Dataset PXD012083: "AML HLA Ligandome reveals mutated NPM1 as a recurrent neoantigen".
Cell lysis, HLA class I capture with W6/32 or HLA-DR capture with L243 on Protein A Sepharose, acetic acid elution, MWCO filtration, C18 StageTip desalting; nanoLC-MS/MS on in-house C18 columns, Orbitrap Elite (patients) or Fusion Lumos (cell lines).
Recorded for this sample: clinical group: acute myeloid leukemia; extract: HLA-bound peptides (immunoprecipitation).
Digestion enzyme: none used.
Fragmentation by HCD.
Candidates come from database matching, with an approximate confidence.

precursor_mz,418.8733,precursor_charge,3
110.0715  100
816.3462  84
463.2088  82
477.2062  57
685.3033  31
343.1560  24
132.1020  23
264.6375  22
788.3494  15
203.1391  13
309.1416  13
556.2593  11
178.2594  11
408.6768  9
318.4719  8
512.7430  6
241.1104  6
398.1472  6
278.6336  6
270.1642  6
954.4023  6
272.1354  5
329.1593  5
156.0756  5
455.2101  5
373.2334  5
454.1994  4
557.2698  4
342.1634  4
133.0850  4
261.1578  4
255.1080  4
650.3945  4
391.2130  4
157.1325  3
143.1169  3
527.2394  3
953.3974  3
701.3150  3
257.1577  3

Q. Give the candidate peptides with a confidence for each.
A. DRFHEMHVAL
Probability: 99%

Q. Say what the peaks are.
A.
110.07: H immonium
132.10: y1
203.14: y2
255.11: b2-NH3
272.14: b2
278.63: b4^2
343.16: b5^2
391.21: a3
398.15: HEM internal
408.68: b6^2
477.21: b7^2
556.26: b4
685.30: b5
788.35: a6
816.35: b6
953.40: b7

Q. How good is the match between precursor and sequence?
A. By calculation the m/z is 418.8731, which means an error of +0.4 ppm.

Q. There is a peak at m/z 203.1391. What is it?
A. At m/z 203.1391: y2, corresponding to the last 2 residues (AL), charge 1+.

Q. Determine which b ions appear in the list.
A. b2, b4, b5, b6 and b7.